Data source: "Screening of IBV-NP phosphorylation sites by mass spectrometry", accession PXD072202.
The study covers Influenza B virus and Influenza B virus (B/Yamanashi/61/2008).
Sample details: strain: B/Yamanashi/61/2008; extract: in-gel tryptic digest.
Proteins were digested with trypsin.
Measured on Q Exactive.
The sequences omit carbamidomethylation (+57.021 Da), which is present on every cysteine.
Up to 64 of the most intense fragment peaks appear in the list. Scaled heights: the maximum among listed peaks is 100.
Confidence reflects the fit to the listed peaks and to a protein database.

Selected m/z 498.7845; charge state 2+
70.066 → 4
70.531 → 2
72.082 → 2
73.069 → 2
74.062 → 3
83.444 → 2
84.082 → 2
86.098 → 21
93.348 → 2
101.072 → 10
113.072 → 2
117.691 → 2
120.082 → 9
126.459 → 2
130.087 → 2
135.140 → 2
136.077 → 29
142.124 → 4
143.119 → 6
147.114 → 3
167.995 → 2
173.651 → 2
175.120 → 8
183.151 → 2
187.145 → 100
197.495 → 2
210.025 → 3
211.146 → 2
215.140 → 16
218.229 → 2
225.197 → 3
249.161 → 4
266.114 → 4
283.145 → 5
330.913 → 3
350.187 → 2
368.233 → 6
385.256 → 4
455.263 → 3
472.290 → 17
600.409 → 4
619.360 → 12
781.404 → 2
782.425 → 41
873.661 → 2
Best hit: TIYFSPIR
Confidence in the match: low
Also possible: TIYFSPLR (low)
The sequence fits with Ile and with Leu.
Explained peaks (first sequence): {"imm. P": 70.07, "a1": 74.06, "imm. L/I": 86.10, "imm. F": 120.08, "imm. Y": 136.08, "y1": 175.12, "int PI-CO": 183.15, "a2": 187.15, "int PI": 211.15, "b2": 215.14, "y3-NH3": 368.23, "y3": 385.26, "y4-NH3": 455.26, "y4": 472.29, "y5": 619.36, "y6": 782.43}